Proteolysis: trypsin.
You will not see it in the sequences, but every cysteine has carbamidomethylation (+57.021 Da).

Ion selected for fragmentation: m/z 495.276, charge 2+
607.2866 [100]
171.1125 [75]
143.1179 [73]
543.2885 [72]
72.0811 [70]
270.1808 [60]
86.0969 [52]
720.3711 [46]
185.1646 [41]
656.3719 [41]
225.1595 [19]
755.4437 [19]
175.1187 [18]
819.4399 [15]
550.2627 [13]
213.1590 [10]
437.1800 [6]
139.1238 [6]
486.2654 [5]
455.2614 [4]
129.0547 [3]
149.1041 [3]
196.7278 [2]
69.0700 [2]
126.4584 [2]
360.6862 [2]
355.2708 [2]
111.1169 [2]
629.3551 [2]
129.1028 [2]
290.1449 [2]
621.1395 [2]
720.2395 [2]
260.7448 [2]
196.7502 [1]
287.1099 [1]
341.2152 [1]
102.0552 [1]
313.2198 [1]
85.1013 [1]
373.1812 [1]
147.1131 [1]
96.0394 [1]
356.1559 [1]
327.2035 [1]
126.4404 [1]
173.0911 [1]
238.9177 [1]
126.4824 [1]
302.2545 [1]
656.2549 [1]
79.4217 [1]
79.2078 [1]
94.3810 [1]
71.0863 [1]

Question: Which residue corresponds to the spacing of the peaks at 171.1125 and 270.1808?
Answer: The spacing comes out at 99.0683. That corresponds to valine (V), residue mass 99.0684.

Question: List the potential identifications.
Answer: GIVIGLM[Oxidation]DR
How sure: firm, 99%

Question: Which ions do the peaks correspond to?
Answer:
* 72.0811 = immonium V
* 86.0969 = immonium L/I
* 143.1179 = a2
* 171.1125 = b2
* 175.1187 = y1
* 185.1646 = internal IV-CO
* 213.1590 = internal IV
* 270.1808 = b3
* 290.1449 = y2
* 360.6862 = y6++
* 373.1812 = y3-CH4SO
* 437.1800 = y3
* 486.2654 = prec-H2O++
* 543.2885 = y5-CH4SO
* 550.2627 = y4
* 607.2866 = y5
* 656.3719 = y6-CH4SO
* 720.3711 = y6
* 755.4437 = y7-CH4SO
* 819.4399 = y7